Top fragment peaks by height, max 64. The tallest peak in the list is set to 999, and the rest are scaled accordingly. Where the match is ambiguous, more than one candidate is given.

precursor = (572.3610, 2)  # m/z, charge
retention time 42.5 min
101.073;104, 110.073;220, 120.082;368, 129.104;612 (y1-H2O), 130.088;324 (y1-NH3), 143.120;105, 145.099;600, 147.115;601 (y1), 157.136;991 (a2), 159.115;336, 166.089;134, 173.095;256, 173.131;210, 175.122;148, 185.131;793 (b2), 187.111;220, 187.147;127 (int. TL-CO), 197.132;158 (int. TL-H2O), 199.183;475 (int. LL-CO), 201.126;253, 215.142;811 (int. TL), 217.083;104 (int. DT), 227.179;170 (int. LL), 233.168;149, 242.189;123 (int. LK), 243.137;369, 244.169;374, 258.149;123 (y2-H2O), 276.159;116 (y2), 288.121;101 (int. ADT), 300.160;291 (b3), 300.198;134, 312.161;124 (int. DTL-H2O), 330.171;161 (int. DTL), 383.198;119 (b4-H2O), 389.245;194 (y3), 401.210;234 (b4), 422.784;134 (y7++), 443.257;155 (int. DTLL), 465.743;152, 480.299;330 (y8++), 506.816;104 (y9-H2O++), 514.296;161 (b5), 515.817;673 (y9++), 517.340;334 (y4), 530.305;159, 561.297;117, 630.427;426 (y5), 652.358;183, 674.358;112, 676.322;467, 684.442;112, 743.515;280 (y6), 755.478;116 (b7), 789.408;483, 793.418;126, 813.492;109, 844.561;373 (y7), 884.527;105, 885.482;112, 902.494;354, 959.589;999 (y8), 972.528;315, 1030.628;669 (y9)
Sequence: IADTLLKLEK 99%
Formula: C52H94N12O16; Theoretical neutral mass: 1142.6911 Da; Intensity explained: 63%; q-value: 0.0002; Protein match: Uncharacterized protein (CKN69_11405, A0A7Z8G4F7); Residues: 15-24; Protein's organism: Carnobacterium divergens
Looks chimeric with: EIIIDEDAVK (2+), giving b2 243.137, y5 561.297, y6 676.322, y7 789.408, y8 902.494

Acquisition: Sample details: material: bacterial cells; medium: meat simulation medium; time: exponential growth phase. Digestion protease: trypsin. Instrument = Q Exactive HF-X; fragmentation = HCD.